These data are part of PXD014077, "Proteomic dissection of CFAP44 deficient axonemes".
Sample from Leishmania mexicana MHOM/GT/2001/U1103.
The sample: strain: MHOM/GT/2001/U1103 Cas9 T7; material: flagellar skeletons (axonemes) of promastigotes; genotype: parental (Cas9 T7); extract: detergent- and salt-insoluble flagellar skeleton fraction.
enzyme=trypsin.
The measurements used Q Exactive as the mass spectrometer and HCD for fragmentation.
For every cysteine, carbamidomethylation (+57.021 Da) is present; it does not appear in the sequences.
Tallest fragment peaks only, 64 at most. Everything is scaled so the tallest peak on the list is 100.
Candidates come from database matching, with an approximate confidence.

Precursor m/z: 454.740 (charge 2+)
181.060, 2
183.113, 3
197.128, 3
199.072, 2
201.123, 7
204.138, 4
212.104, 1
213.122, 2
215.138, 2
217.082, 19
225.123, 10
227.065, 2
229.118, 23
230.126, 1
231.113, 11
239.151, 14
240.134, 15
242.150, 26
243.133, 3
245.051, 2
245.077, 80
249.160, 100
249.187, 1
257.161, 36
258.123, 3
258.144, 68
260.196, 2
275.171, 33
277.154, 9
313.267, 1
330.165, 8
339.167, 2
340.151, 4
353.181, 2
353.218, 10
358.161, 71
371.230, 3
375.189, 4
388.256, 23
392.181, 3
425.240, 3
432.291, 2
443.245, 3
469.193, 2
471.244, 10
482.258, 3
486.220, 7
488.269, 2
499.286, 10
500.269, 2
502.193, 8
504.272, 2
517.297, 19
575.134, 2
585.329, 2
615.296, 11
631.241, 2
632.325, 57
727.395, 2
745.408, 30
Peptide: YLDELQK
Match confidence: 99%
Modified residues: none; Molecular formula: C41H65N9O14; Theoretical neutral mass: 907.4651 Da; Bonds covered: 5 of 6; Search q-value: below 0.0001; Organism: Leishmania mexicana; Observed mass: 907.465 Da; Order not shown by the fragments: Q6-K7
Peak identities: 275.171 = y2 +QK, 388.256 = y3 +L, 517.297 = y4 +E, 632.325 = y5 +D, 745.408 = y6 +L, 277.154 = b2 +YL, 392.181 = b3 +D, 257.161 = y2-H2O, 258.144 = y2-NH3, 371.230 = y3-NH3, 499.286 = y4-H2O, 500.269 = y4-NH3, 615.296 = y5-NH3, 727.395 = y6-H2O, 249.160 = a2, 201.123 = int. LD-CO, 215.138 = int. EL-CO, 217.082 = int. DE-CO, 225.123 = int. EL-H2O, 227.065 = int. DE-H2O, 229.118 = int. LD, 242.150 = int. LQ, 243.133 = int. EL, 245.077 = int. DE, 340.151 = int. LDE-H2O, 358.161 = int. LDE, 471.244 = int. LDEL, 486.220 = int. DELQ